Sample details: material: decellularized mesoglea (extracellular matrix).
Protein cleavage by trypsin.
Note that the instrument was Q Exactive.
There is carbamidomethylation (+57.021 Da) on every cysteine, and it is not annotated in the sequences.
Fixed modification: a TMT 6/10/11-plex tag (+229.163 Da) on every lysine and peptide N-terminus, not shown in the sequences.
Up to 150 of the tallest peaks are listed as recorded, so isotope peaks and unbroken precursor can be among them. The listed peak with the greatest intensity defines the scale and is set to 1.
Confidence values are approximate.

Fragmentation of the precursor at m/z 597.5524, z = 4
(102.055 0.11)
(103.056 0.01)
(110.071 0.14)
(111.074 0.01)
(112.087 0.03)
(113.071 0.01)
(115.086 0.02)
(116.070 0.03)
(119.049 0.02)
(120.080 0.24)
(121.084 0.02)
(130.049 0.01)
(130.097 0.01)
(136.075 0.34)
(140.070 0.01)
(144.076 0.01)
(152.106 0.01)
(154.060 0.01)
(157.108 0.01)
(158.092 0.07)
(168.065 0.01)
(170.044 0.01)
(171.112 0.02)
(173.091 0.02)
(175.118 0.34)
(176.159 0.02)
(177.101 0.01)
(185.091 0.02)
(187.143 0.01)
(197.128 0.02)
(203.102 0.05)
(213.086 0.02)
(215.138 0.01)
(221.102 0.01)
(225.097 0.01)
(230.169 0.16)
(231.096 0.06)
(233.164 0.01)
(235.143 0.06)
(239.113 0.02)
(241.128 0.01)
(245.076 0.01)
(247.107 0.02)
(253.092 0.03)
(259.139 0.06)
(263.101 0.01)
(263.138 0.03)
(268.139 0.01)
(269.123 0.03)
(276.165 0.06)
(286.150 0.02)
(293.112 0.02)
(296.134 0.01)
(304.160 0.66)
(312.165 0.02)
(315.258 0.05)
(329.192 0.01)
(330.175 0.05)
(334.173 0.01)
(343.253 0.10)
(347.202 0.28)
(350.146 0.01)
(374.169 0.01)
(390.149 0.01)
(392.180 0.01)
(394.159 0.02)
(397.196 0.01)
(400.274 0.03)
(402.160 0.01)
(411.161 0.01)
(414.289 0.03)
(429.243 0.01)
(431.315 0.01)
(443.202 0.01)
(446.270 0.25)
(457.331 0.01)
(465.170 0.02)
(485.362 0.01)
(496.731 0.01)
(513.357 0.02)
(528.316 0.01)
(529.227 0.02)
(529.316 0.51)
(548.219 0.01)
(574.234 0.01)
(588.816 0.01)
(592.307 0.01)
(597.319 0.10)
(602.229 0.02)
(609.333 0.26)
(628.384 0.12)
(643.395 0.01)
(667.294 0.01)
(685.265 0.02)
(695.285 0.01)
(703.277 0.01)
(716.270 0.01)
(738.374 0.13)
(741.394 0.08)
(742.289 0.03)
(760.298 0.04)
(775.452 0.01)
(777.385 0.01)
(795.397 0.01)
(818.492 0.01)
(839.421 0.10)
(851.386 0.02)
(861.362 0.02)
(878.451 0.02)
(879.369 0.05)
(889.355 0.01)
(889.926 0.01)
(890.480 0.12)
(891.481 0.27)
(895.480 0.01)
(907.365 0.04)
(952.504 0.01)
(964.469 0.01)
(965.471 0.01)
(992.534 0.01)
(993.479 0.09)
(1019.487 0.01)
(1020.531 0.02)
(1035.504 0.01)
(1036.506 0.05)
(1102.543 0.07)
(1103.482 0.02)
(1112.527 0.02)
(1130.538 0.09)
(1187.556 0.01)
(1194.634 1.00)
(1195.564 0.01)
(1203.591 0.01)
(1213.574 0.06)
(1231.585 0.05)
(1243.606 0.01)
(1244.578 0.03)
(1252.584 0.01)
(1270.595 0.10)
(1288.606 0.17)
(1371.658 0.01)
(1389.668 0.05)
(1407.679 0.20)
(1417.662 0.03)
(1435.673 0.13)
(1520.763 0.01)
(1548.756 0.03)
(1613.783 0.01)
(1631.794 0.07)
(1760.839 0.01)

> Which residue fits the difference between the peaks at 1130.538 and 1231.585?
Here the gap is 101.047, a match for threonine (T) with its residue mass of 101.048.

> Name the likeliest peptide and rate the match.
#1 IADPDHDHTGFLTEYVATR, probability 0.99

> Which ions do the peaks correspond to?
- 102.055: Imm-E
- 110.071: Imm-H
- 111.074: Imm-H iso1
- 112.087: Imm-R-NH3
- 120.080: Imm-F
- 121.084: Imm-F iso1
- 136.075: Imm-Y
- 157.108: y1-H2O
- 158.092: y1-NH3
- 171.112: VA internal
- 173.091: AT internal
- 175.118: y1
- 185.091: DP-CO internal
- 187.143: LT-CO internal
- 197.128: LT-H2O internal
- 203.102: TE-CO internal
- 213.086: DP internal
- 215.138: LT internal
- 221.102: HT-H2O internal
- 225.097: DH-CO internal
- 230.169: whole tag
- 231.096: TE internal
- 235.143: YV-CO internal
- 239.113: HT internal
- 253.092: DH internal
- 259.139: y2-NH3
- 263.138: YV internal
- 276.165: y2
- 293.112: EY internal
- 296.134: HTG internal
- 315.258: a1
- 329.192: y3-H2O
- 330.175: y3-NH3
- 334.173: YVA internal
- 343.253: b1
- 347.202: y3
- 350.146: PDH internal
- 374.169: EYV-H2O internal
- 390.149: HDH internal
- 392.180: EYV internal
- 394.159: TEY internal
- 411.161: DHTG internal
- 414.289: b2
- 429.243: y4-NH3
- 443.202: HTGF internal
- 446.270: y4
- 465.170: DPDH internal
- 529.316: b3
- 592.307: y5-NH3
- 602.229: PDHDH internal
- 609.333: y5
- 703.277: PDHDHT internal
- 738.374: y6
- 741.394: b5
- 839.421: y7
- 878.451: b6
- 889.926: b14^2
- 952.504: y8
- 993.479: b7
- 1102.543: a8
- 1112.527: b8-H2O
- 1130.538: b8
- 1203.591: a9
- 1213.574: b9-H2O
- 1231.585: b9
- 1270.595: b10-H2O
- 1288.606: b10
- 1407.679: a11
- 1417.662: b11-H2O
- 1435.673: b11
- 1520.763: a12
- 1548.756: b12
- 1631.794: b13-H2O
- 1760.839: b14-H2O